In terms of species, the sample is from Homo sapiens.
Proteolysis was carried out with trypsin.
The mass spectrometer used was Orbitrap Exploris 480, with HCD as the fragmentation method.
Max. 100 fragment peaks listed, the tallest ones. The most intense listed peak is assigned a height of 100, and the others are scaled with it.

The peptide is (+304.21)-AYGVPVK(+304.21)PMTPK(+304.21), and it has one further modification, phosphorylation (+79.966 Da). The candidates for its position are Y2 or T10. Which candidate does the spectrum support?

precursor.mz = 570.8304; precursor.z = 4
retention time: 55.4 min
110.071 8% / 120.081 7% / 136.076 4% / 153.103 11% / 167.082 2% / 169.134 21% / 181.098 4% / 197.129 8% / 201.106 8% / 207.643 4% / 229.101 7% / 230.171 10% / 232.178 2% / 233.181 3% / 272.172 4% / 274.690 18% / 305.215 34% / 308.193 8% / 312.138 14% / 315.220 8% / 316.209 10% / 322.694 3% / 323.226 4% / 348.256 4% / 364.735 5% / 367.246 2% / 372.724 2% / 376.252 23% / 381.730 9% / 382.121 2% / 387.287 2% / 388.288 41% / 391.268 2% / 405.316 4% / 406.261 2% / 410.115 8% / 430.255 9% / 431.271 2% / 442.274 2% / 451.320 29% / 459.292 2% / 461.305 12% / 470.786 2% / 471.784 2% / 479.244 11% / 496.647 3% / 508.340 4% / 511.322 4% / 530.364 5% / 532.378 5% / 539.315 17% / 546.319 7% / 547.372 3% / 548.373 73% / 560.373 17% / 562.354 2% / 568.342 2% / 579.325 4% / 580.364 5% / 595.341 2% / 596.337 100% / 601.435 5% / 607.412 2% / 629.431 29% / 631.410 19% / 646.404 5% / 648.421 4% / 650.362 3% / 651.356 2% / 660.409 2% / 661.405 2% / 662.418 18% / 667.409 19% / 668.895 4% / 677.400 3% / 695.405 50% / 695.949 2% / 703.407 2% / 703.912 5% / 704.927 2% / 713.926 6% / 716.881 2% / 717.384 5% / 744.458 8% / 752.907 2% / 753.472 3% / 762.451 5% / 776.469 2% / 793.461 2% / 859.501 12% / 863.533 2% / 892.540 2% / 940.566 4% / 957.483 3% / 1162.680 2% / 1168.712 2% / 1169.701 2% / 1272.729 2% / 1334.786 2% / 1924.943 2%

Answer: T10 ((+304.21)-AYGVPVK(+304.21)PMT(+79.97)PK(+304.21)). Supporting ion data: b3 at 596.337, b7++ at 662.418 and b4 at 695.405. Fit: T10, not Y2.

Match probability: 99%
Identified fragments:
451.320 y1 +K(+304.21)
548.373 y2 +P
274.690 y2++
957.483 y5 +PMT(+79.97)
479.244 y5++
793.461 y8++ +PVK(+304.21)
376.252 b1 +(+304.21)-A
539.315 b2 +Y
596.337 b3 +G
695.405 b4 +V
662.418 b7++ +PVK(+304.21)
776.469 b9++ +PM
530.364 y2-H2O
631.410 y3-H3PO4
316.209 y3-H3PO4++
762.451 y4-H3PO4
381.730 y4-H3PO4++
859.501 y5-H3PO4
430.255 y5-H3PO4++
646.404 y6-H3PO4++
677.400 b4-H2O
348.256 a1
511.322 a2
568.342 a3
667.409 a4
169.134 VP-CO internal
197.129 VP internal
201.106 PM-CO internal
229.101 PM internal
410.115 PMT(+79.97) internal
532.378 VK(+304.21) internal
629.431 PVK(+304.21) internal
661.405 K(+304.21)PM internal
136.076 Y immonium
305.215 tag ion